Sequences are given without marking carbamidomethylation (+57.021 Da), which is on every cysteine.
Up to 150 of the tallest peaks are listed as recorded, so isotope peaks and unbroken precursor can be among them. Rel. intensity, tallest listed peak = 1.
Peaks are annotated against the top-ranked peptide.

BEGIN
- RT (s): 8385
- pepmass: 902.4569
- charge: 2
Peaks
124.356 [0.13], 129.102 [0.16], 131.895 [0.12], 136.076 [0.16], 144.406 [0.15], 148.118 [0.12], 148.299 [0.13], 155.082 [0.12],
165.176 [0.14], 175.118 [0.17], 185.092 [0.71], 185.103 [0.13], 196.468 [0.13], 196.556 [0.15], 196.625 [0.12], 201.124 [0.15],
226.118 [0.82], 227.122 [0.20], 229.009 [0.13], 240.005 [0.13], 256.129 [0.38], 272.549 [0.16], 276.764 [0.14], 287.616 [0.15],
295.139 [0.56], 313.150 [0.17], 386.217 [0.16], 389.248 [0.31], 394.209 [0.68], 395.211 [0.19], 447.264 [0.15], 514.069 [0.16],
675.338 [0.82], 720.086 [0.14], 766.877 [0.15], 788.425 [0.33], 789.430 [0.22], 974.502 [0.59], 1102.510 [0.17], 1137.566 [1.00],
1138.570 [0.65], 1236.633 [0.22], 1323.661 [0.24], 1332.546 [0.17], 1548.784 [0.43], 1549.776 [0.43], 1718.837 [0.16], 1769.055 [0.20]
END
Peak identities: 175.118 -> y1, 389.248 -> y3, 675.338 -> y6, 788.425 -> y7, 974.502 -> y8, 1137.566 -> y9, 1236.633 -> y10, 1323.661 -> y11, 1548.784 -> y13, 185.092 -> b2, 256.129 -> b3, 226.118 -> internal PQ, 295.139 -> internal PQS-H2O, 313.150 -> internal PQS, 136.076 -> imm. Y, 227.122 -> internal PQ M+1, 789.430 -> y7 M+1, 1138.570 -> y9 M+1, 1549.776 -> y13 M+1
Rank 1: (ac)-AAAPQSVYWLGNDTLR 0.99
Explained intensity: 64% | Cleavages seen: 10 of 15 | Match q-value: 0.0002 | Observed mass: 1802.899 Da

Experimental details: The sample was obtained from Sparus aurata. Sample conditions: material: liver; trial: hypoxia; time: 48 h. Proteolysis was carried out with trypsin. Note that the instrument was Q Exactive.